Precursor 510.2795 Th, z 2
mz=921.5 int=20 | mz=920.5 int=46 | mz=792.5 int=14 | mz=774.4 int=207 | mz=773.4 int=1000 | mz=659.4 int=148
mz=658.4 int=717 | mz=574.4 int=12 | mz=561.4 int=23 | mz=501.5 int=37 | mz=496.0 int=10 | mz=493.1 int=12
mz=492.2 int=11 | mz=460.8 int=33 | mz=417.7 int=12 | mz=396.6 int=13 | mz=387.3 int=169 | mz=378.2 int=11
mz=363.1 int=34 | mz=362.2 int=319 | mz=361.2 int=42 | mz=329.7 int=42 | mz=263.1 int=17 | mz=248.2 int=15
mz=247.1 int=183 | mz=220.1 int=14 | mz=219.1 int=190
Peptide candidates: {"VFDPSLSVR": "99%"}
Mods: none
Theoretical neutral mass: 1018.5447 Da
Matched intensity: 91%
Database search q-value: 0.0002
Neutral mass: 1018.544 Da
Order taken from the database: S5-L6, S7-R9
Annotation: a2+ at 219.1, b2+ at 247.1, y6++ at 329.7, y3+ at 361.2, b3+ at 362.2, b3+ iso1 at 363.1, y7++ at 387.3, y8++ at 460.8, prec-H2O++ at 501.5, y5+ at 561.4, y6+ at 658.4, y7+ at 773.4, y7+ iso1 at 774.4, y8+ at 920.5, y8+ iso1 at 921.5

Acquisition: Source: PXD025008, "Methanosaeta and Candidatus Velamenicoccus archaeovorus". The sample: run type: fraction series; organism: Methanosaeta and Candidatus Velamenicoccus archaeovorus (enrichment culture); material: cells; medium: methanogenic medium with limonene as carbon source; extract: 10 000 S pellet (10kS cells); fraction: gel slice 01. Peptides were generated by digestion with trypsin. The instrument was LTQ Orbitrap Velos, and the fragmentation method was CID. Fragments were measured at unit resolution, so match them within 0.5 m/z.